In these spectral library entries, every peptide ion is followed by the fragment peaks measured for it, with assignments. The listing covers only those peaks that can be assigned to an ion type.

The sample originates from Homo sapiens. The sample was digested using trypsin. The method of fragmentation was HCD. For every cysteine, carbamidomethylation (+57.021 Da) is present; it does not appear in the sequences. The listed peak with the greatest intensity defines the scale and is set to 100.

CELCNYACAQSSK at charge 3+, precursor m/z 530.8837
  129.103:28 [y1-H2O]
  130.087:12 [y1-NH3]
  133.043:15 [a1]
  136.076:100 [Y immonium]
  147.113:24 [y1]
  216.098:5 [QS internal]
  290.079:11 [b2]
  321.175:9 [y3]
  340.655:4 [y6++]
  403.165:15 [b3]
  432.207:4 [y4-NH3]
  449.232:4 [y4]
  520.271:23 [y5]
  563.195:12 [b4]
  586.228:5 [y10-NH3++]
  677.240:32 [b5]
  680.302:67 [y6]
  751.339:31 [y7]
  823.265:4 [b6-NH3]
  840.293:4 [b6]
Reliability: high, 99%

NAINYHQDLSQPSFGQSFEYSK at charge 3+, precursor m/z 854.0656
  101.072:20 [Q immonium]
  110.072:9 [H immonium]
  120.081:18 [F immonium]
  129.103:8 [y1-H2O]
  136.076:12 [Y immonium]
  147.113:8 [y1]
  157.098:9 [PS-CO internal]
  158.093:31 [a2]
  167.082:7 [PS-H2O internal]
  185.092:13 [PS internal]
  186.088:34 [b2]
  201.124:7 [LS internal]
  216.098:16 [SQ internal]
  234.145:12 [y2]
  299.172:25 [b3]
  357.178:5 [QDL internal]
  397.209:15 [y3]
  478.716:6 [b8++]
  479.217:6 [b8++ iso1]
  517.242:6 [PSFGQ internal]
  526.252:10 [y4]
  526.743:5 [b9-NH3++]
  535.258:10 [b9++]
  569.769:5 [b10-H2O++]
  629.793:7 [y11-H2O++]
  634.296:5 [b11-NH3++]
  638.797:81 [y11++]
  642.802:6 [b11++]
  673.320:9 [y5]
  693.821:7 [y12-H2O++]
  713.339:6 [b6]
  760.353:23 [y6]
  888.412:7 [y7]
  945.433:50 [y8]
  956.425:18 [b8]
  1069.509:21 [b9]
  1092.503:31 [y9]
  1138.530:20 [b10-H2O]
  1156.541:15 [b10]
  1179.536:22 [y10]
  1258.575:7 [y11-H2O]
  1266.589:20 [b11-H2O]
  1276.588:100 [y11]
  1284.600:34 [b11]
Reliability: high, 99%